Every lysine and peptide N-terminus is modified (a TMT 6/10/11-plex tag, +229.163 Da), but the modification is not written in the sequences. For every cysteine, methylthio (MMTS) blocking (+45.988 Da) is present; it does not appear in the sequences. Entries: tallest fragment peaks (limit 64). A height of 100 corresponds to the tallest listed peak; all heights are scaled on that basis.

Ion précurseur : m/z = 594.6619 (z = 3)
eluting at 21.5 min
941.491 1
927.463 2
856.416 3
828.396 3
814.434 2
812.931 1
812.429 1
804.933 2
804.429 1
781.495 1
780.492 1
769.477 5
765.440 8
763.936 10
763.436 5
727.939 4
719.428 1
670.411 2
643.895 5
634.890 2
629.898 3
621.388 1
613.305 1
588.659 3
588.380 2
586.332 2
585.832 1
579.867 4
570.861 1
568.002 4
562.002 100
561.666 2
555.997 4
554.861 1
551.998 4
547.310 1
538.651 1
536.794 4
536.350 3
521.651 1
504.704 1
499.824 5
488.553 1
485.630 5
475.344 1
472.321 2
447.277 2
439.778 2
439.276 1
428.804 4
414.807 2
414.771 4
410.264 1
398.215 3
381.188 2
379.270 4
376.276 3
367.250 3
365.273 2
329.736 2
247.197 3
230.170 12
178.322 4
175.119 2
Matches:
  AKVVSQSQPGS(ph)R (confidence 80%)
  AKVVSQS(ph)QPGSR (confidence 20%)
The site of the modification is ambiguous.
From protein: CLIP-associating protein 1 (Clasp1, A0A087WNW8); Residues: 682-693; Taxon: Mus musculus; Neutral mass: 1780.964 Da
Marked peaks under the best match:
175.12: y(1)
329.74: b(2)(2+)
379.27: b(3)(2+)
428.80: b(4)(2+)
472.32: b(5)(2+)
536.35: b(6)(2+)
579.87: b(7)(2+)
643.90: b(8)(2+)
804.43: b(11)(2+)
398.22: y(4)-H3PO4
613.31: y(6)-H3PO4
828.40: y(8)-H3PO4
927.46: y(9)-H3PO4
570.86: b(7)-H2O(2+)
634.89: b(8)-H2O(2+)
562.00: precursor-H3PO4(3+)
588.66: precursor-H2O(3+)
230.17: cleaved tag

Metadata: The biological source of the sample is Mus musculus. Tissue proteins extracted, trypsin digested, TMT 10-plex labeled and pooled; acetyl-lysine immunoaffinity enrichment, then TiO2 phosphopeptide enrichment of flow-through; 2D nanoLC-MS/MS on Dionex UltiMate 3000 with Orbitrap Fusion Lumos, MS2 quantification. Conditions of this sample: strain: C57BL/6J; material: quadriceps muscle; extract: TiO2 phosphopeptide enrichment (acetyl-lysine flow-through); sex: male; mixed groups: young, aged, aged + Corylin, pooled reference. The proteins underwent trypsin digestion. Source instrument: Orbitrap Fusion Lumos.